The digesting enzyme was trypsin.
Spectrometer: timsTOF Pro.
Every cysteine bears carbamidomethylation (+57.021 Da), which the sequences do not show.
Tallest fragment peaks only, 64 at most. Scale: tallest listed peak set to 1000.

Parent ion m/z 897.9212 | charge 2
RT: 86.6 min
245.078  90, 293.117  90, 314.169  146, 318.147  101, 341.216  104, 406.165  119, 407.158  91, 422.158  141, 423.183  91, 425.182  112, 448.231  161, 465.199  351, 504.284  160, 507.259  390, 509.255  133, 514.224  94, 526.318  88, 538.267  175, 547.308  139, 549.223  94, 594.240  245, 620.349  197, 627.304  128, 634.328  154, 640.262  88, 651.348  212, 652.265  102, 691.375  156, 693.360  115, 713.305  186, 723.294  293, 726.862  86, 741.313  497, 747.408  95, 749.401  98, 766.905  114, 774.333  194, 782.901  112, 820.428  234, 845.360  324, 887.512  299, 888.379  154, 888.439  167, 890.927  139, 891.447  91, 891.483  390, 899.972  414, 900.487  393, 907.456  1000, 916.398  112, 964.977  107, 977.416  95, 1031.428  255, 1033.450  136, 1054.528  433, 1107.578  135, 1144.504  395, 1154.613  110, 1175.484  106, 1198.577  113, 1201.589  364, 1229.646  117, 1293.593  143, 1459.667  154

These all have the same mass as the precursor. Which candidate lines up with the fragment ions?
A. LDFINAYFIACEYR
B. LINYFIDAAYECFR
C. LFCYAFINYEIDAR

Answer: B, LINYFIDAAYECFR. Matching b and y ions: 0 for A, 8 for B and 0 for C.

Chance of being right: 90%
Interpreted peaks: 341.22 is b3; 425.18 is int NYF; 465.20 is y3-NH3; 504.28 is b4; 538.27 is int INYF; 594.24 is y4-NH3; 634.33 is b5-NH3; 651.35 is b5; 747.41 is b6-NH3; 774.33 is y5; 845.36 is y6; 916.40 is y7; 1031.43 is y8; 1144.50 is y9